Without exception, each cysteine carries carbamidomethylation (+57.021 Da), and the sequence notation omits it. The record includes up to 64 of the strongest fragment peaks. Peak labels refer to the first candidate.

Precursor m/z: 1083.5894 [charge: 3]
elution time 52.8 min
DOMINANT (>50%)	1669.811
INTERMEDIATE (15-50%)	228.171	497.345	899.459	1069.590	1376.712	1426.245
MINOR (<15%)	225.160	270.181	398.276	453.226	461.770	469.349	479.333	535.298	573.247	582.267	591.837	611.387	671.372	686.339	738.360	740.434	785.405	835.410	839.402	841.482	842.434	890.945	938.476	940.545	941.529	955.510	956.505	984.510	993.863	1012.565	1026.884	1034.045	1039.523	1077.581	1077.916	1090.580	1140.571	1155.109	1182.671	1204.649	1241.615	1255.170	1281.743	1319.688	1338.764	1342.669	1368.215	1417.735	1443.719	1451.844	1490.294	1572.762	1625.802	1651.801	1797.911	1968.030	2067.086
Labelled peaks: 453.226: y3 +MFR, 582.267: y4 +E, 738.360: y6 +GV, 839.402: y7 +T, 938.476: y8 +V, 1039.523: y9 +T, 1140.571: y10 +T, 1241.615: y11 +T, 1342.669: y12 +T, 1443.719: y13 +T, 1572.762: y14 +E, 1669.811: y15 +P, 835.410: y15(2+), 1797.911: y16 +K, 899.459: y16(2+), 1968.030: y18 +GI, 984.510: y18(2+), 2067.086: y19 +V, 1034.045: y19(2+), 1090.580: y20(2+) +I, 1155.109: y21(2+) +E, 1204.649: y22(2+) +V, 1255.170: y23(2+) +T, 1319.688: y24(2+) +E, 1376.712: y25(2+) +N, 1426.245: y26(2+) +V, 1490.294: y27(2+) +K, 993.863: y27(3+), 1026.884: y28(3+) +V, 270.181: b3 +GIV, 398.276: b4 +K, 497.345: b5 +V, 611.387: b6 +N, 740.434: b7 +E, 841.482: b8 +T, 940.545: b9 +V, 1069.590: b10 +E, 535.298: b10(2+), 1182.671: b11 +I, 591.837: b11(2+), 1281.743: b12 +V, 1338.764: b13 +G, 1451.844: b14 +I, 1651.801: y15-H2O, 890.945: y16-NH3(2+), 1417.735: y26-NH3(2+), 479.333: b5-H2O, 461.770: b9-H2O(2+), 469.349: a5, 1077.581: prec-H2O(3+), 1077.916: prec-NH3(3+), 228.171: internal-VK
Sequence: GIVKVNETVEIVGIKPETTTTTVTGVEMFR
P(correct): 99%
PTMs: none; Elemental formula: C143H242N36O47S; Theoretical neutral mass: 3247.7374 Da; Matched intensity: 94%; Bond coverage: 25 of 29; Source protein: Elongation factor Tu (tuf, Q0RRS3); Location: 237-266; Taxon: Frankia alni; Order not fixed by the main ion series: G1-I2, G25-V26, M28-R30

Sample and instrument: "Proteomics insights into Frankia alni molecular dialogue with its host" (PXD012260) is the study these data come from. Biological source: Frankia alni ACN14a. Proteins briefly run into SDS-PAGE, excised as a single band, trypsin-digested; peptides analysed by nanoLC-MS/MS on a Q Exactive HF. Experimental condition: strain: ACN14a. Proteolytic enzyme: trypsin.